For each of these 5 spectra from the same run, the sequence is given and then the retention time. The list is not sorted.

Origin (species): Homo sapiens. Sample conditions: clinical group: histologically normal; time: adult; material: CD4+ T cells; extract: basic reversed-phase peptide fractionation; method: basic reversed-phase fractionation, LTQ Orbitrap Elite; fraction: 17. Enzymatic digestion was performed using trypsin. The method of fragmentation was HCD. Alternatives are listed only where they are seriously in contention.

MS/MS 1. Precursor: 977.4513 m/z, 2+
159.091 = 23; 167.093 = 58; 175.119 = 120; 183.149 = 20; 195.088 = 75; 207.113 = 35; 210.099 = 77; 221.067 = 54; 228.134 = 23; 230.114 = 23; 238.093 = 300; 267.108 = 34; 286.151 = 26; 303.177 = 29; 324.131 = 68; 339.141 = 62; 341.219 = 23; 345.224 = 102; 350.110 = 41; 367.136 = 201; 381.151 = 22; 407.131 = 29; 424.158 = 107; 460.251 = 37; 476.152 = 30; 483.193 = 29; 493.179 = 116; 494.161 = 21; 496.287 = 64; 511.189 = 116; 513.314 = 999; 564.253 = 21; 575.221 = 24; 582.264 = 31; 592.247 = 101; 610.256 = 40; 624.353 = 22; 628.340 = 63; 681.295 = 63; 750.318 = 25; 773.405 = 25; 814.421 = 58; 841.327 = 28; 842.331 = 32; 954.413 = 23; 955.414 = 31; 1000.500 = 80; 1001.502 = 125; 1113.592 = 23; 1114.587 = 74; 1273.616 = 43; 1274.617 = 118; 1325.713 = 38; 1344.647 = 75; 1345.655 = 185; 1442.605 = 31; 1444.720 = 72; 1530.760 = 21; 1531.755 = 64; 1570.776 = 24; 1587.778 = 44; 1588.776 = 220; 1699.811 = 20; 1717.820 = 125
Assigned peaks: 159.091 (imm W) | 175.119 (y1+) | 210.099 (a2+) | 238.093 (b2+) | 267.108 (internal HE) | 286.151 (y2-NH3+) | 303.177 (y2+) | 324.131 (internal HEG) | 339.141 (a3+) | 367.136 (b3+) | 424.158 (b4+) | 483.193 (a5+) | 493.179 (b5-H2O+) | 496.287 (y4-NH3+) | 511.189 (b5+) | 513.314 (y4+) | 582.264 (a6+) | 592.247 (b6-H2O+) | 610.256 (b6+) | 628.340 (y5+) | 681.295 (b7+) | 814.421 (y6+) | 841.327 (b8+) | 954.413 (b9+) | 1000.500 (y7+) | 1113.592 (y8+) | 1273.616 (y9+) | 1344.647 (y10+) | 1530.760 (y12+) | 1587.778 (y13+)
Interpretation: (carb)-GHEGSVAC(cam)LWWDPIQR
Confidence in the match: secure, 99%
Eluted at 67.9 min

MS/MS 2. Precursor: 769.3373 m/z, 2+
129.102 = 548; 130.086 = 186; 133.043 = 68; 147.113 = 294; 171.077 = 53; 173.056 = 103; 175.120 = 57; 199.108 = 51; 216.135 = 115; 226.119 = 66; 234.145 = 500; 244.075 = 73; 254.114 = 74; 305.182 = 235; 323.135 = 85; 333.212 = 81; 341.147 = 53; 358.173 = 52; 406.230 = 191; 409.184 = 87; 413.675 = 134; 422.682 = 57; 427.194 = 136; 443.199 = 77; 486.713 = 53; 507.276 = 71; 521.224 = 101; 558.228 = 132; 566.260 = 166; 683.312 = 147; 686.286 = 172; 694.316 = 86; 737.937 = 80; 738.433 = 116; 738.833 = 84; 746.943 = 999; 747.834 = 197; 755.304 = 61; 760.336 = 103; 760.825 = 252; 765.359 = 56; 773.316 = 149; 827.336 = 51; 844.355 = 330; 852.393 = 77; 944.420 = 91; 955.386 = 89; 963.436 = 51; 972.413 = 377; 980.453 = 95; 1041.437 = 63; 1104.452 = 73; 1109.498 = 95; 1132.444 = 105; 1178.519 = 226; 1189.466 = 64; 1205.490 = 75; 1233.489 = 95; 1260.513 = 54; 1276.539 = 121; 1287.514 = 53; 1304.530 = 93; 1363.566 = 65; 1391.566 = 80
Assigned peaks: 129.102 (y1-H2O+) | 130.086 (y1-NH3+) | 133.043 (imm C(cam)) | 147.113 (y1+) | 173.056 (b1+) | 216.135 (y2-H2O+) | 234.145 (y2+) | 305.182 (y3+) | 406.230 (y4+) | 413.675 (b7-H2O++) | 422.682 (b7++) | 443.199 (b3+) | 486.713 (b8++) | 558.228 (b4+) | 566.260 (y5+) | 683.312 (y12++) | 686.286 (b5+) | 694.316 (y6+) | 755.304 (b6-H2O+) | 760.336 (p-H2O++) | 760.825 (p-NH3++) | 765.359 (y7+) | 773.316 (b6+) | 827.336 (b7-NH3+) | 844.355 (b7+) | 852.393 (y8+) | 944.420 (a8+) | 955.386 (b8-NH3+) | 972.413 (b8+) | 980.453 (y9+) | 1104.452 (a9+) | 1132.444 (b9+) | 1205.490 (a10+) | 1233.489 (b10+) | 1276.539 (a11+) | 1287.514 (b11-NH3+) | 1304.530 (b11+) | 1363.566 (a12+) | 1391.566 (b12+)
Interpretation: (carb)-ENRDQSAQC(cam)TASK
Confidence in the match: secure, 99%
Eluted at 10.2 min

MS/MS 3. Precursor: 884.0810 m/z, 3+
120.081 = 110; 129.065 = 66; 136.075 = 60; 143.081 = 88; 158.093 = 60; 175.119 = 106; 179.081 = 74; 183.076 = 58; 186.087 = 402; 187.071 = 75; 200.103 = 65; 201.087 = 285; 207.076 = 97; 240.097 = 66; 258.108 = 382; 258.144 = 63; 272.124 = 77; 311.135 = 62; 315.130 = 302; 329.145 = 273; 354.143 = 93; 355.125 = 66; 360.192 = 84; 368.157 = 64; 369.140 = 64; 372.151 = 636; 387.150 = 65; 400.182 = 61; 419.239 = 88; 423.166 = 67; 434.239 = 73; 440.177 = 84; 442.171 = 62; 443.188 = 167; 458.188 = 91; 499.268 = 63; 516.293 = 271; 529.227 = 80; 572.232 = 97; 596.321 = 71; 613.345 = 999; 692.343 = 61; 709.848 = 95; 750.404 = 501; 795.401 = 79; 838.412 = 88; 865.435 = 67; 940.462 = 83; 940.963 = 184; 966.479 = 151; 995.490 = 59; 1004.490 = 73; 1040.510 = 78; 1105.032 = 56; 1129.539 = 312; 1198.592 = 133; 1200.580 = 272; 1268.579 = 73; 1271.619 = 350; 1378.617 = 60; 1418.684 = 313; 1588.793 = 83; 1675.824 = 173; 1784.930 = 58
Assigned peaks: 120.081 (imm F) | 129.065 (internal GA) | 136.075 (imm Y) | 143.081 (internal AA) | 158.093 (a2+) | 175.119 (y1+) | 183.076 (internal AE-H2O) | 186.087 (b2+) | 187.071 (internal EG) | 200.103 (internal AQ) | 201.087 (internal AE) | 240.097 (internal AEG-H2O) | 258.108 (internal AEG) | 258.144 (internal SGL) | 272.124 (internal AEA) | 311.135 (internal EAQ-H2O) | 315.130 (b3+) | 329.145 (internal EAQ) | 354.143 (b4-H2O+) | 372.151 (b4+) | 387.150 (internal EGAE) | 400.182 (internal AEAQ) | 419.239 (y3+) | 443.188 (b5+) | 499.268 (y4-NH3+) | 516.293 (y4+) | 572.232 (b6+) | 596.321 (y5-NH3+) | 613.345 (y5+) | 709.848 (y12++) | 750.404 (y6+) | 838.412 (y15++) | 865.435 (y7+) | 940.462 (y17++) | 940.963 (y17++ iso1) | 966.479 (y8+) | 995.490 (y18-H2O++) | 1004.490 (y18++) | 1129.539 (y9+) | 1200.580 (y10+) | 1271.619 (y11+) | 1418.684 (y12+) | 1588.793 (y14+) | 1675.824 (y15+)
Interpretation: (carb)-AAEGAEAQGFSGLFAAYTDHPPPFR
Confidence in the match: secure, 99%
Eluted at 72.4 min

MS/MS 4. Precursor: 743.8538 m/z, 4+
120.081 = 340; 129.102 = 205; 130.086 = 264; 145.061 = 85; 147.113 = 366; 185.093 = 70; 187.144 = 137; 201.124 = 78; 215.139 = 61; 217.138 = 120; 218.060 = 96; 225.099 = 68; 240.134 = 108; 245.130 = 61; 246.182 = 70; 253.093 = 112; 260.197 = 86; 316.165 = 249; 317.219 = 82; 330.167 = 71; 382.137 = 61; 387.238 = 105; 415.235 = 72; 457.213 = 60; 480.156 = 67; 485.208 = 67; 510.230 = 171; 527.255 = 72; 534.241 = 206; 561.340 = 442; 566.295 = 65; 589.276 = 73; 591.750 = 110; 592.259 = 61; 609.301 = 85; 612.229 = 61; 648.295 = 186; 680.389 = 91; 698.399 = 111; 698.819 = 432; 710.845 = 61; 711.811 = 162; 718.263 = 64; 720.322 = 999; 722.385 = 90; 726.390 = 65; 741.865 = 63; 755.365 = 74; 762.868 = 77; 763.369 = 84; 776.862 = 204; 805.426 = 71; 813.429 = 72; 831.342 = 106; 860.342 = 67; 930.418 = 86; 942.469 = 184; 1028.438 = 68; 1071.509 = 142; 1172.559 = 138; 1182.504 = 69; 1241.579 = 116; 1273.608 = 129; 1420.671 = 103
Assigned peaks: 120.081 (imm F) | 129.102 (y1-H2O+) | 130.086 (y1-NH3+) | 145.061 (b1+) | 147.113 (y1+) | 187.144 (internal LT-CO) | 215.139 (internal LT) | 218.060 (internal GC(cam)) | 225.099 (internal DH-CO) | 240.134 (b2-H2O+) | 245.130 (internal PF) | 246.182 (y2+) | 253.093 (internal DH) | 316.165 (internal PFA) | 317.219 (y3+) | 382.137 (internal EDH) | 415.235 (internal PFAV) | 480.156 (internal GC(cam)FD) | 510.230 (b4+) | 527.255 (y9-H2O++) | 561.340 (y5+) | 589.276 (b10++) | 609.301 (b5+) | 698.399 (y6+) | 710.845 (y12++) | 720.322 (b12++) | 722.385 (b6+) | 776.862 (b13++) | 805.426 (b7-H2O+) | 813.429 (y7+) | 942.469 (y8+) | 1071.509 (y9+) | 1172.559 (y10+) | 1273.608 (y11+) | 1420.671 (y12+)
Interpretation: (carb)-TLDHVLTHGC(cam)FDIFTTEEDHPFAVK
Confidence in the match: secure, 99%
Eluted at 66.9 min

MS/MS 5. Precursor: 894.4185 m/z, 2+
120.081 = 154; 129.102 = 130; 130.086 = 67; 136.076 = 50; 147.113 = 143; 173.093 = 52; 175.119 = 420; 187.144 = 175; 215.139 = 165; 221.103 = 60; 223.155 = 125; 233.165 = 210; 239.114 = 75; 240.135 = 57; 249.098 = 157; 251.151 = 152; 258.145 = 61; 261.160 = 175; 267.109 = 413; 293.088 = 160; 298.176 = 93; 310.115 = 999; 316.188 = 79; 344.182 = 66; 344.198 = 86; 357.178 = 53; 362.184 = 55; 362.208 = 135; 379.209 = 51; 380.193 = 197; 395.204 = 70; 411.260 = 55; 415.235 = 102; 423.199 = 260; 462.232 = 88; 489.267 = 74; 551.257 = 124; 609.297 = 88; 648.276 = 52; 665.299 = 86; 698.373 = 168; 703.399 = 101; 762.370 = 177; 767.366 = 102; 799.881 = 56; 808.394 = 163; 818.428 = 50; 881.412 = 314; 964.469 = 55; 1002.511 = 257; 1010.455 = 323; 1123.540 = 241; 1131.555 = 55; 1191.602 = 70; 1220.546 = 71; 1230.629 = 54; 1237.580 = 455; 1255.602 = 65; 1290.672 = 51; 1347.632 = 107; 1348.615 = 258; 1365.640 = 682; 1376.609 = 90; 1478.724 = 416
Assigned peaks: 120.081 (imm F) | 173.093 (internal TA) | 175.119 (y1+) | 223.155 (internal HL-CO) | 251.151 (internal HL) | 310.115 (b2+) | 357.178 (internal NLE) | 379.209 (internal HLQ) | 395.204 (a3+) | 423.199 (b3+) | 462.232 (y4+) | 551.257 (b4+) | 609.297 (y5+) | 648.276 (b5-NH3+) | 665.299 (b5+) | 767.366 (y7+) | 799.881 (y14-NH3++) | 808.394 (y14++) | 881.412 (y8+) | 1010.455 (y9+) | 1123.540 (y10+) | 1220.546 (y11-NH3+) | 1237.580 (y11+) | 1347.632 (y12-H2O+) | 1348.615 (y12-NH3+) | 1365.640 (y12+) | 1478.724 (y13+)
Interpretation: (carb)-EHLQNLENSAFTADR
Confidence in the match: secure, 99%
Eluted at 51.7 min